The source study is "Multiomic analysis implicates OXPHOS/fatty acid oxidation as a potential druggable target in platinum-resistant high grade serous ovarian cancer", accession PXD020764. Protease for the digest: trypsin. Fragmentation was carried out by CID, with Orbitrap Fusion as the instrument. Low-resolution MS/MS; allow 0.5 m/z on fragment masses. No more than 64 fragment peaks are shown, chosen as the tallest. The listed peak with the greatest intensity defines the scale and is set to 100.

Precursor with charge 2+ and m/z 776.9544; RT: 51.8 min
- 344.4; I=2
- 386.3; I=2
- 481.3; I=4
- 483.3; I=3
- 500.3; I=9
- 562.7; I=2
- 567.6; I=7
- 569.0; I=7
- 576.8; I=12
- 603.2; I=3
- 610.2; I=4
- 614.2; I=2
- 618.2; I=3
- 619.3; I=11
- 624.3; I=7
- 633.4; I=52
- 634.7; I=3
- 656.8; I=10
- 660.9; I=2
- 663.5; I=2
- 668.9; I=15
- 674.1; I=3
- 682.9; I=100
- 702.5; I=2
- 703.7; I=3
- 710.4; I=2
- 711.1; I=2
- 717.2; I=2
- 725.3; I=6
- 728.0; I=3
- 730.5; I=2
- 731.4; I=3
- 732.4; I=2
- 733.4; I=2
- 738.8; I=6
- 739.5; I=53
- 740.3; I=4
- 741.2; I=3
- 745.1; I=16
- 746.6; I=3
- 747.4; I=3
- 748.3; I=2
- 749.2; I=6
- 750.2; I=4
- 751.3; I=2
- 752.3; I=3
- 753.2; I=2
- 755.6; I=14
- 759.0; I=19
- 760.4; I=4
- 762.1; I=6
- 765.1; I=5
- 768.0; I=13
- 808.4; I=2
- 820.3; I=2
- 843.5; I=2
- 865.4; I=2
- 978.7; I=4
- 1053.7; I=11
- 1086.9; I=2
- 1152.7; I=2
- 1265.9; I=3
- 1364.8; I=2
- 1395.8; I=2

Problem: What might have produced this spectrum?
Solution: [+229.1629]-RNPPGGK[+42.0106]SSLVLG (prob. 0.99)

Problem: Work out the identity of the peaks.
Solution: 386.3 -> b1; 483.3 -> b2-NH3; 500.3 -> b2; 576.8 -> b9++; 633.4 -> b10++; 682.9 -> b11++; 733.4 -> b5-H2O; 739.5 -> b12++; 768.0 -> prec-H2O++; 808.4 -> b6; 978.7 -> b7; 1053.7 -> y11; 1152.7 -> b9; 1265.9 -> b10; 1364.8 -> b11

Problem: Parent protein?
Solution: Jupiter microtubule associated homolog 1 (JPT1, Q9UK76), residues 142 to 154.